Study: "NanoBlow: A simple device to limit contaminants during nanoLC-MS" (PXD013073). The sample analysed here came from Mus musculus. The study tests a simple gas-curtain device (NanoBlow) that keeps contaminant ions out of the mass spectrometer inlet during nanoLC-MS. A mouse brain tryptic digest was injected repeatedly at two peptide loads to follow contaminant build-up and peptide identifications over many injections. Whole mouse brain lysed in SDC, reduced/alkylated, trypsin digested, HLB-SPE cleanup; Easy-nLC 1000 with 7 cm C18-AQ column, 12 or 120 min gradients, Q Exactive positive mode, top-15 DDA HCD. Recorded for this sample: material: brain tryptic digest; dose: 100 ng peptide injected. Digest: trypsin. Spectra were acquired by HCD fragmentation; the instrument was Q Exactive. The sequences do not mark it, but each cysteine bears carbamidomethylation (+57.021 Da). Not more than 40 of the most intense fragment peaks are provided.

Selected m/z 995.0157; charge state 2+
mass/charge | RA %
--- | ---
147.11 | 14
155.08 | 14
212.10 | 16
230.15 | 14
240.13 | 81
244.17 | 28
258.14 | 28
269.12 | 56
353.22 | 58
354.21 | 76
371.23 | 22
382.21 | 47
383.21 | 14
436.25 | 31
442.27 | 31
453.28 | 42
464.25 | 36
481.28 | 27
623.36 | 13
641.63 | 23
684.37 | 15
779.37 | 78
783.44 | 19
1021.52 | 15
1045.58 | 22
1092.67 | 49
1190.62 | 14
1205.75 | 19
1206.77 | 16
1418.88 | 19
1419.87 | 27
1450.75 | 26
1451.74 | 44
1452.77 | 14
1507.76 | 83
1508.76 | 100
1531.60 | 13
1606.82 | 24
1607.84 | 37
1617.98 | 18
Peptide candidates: {"GPNIVGPYGILQPFADAMK with an M+1 precursor": "high, 85%"}
Theoretical neutral mass: 1987.0237 Da
Neutral mass: 1988.017 Da (M+1 peak)
Peak annotations: 147.11 y1+, 155.08 b2+, 269.12 b3+, 354.21 a4+, 382.21 b4+, 453.28 a5+, 464.25 b5-NH3+, 481.28 b5+, 779.37 y7+, 1190.62 y11+, 1450.75 y13+, 1451.74 y13+ M+1, 1507.76 y14+, 1508.76 y14+ M+1, 1606.82 y15+